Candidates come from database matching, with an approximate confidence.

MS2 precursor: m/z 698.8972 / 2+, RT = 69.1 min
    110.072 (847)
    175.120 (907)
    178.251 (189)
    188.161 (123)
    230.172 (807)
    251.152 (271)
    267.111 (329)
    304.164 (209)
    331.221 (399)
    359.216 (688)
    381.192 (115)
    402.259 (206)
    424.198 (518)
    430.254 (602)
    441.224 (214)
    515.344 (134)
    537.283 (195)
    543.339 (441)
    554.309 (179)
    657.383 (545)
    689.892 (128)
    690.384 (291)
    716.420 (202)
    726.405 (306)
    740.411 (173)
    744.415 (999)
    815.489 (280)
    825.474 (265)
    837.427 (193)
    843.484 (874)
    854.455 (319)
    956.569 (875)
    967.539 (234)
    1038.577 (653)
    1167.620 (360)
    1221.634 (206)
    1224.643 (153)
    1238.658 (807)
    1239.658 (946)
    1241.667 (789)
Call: (+229.16)-EAINSVLHER
Confidence: 0.99
Mods: a TMT 6/10/11-plex tag on the N-terminus; Chemical formula: C57[13C]4H102N17[15N]O19; Precursor mass error: +9.0 ppm; Explained intensity: 78%; Bonds covered: 9 of 9; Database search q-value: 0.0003; Protein: Putative transcriptional regulator, CopG family (Dhaf_1347, B8G285); Protein positions: 36-45; Precursor neutral mass: 1395.780 Da
Fragment assignments:
| m/z | ion |
|---|---|
| 744.415 | b5 |
| 175.120 | y1 |
| 956.569 | b7 |
| 843.484 | b6 |
| 110.072 | imm. H |
| 230.172 | whole tag |
| 359.216 | b1 |
| 1038.577 | y9 |
| 430.254 | b2 |
| 657.383 | b4 |
| 424.198 | y3-NH3 |
| 543.339 | b3 |
| 331.221 | a1 |
| 267.111 | HE internal |
| 854.455 | y7 |
| 726.405 | b5-H2O |
| 690.384 | precursor-NH3++ |
| 815.489 | a6 |
| 251.152 | LH internal |
| 825.474 | b6-H2O |
| 967.539 | y8 |
| 441.224 | y3 |
| 304.164 | y2 |
| 402.259 | a2 |
| 716.420 | a5 |
| 537.283 | y4-NH3 |
| 837.427 | y7-NH3 |
| 554.309 | y4 |
| 740.411 | y6 |
| 515.344 | a3 |
| 689.892 | precursor-H2O++ |

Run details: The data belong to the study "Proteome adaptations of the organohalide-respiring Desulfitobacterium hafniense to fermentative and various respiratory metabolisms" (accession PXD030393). The material is from Desulfitobacterium hafniense DCB-2. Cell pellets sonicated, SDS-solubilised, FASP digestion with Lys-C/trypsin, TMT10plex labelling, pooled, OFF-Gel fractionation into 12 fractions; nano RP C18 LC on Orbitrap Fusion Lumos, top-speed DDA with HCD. Experimental condition: strain: DCB-2; material: cells; extract: OFF-Gel peptide fraction; fraction: 05. The sample was digested using trypsin. Acquisition details: instrument Orbitrap Fusion Lumos, fragmentation HCD.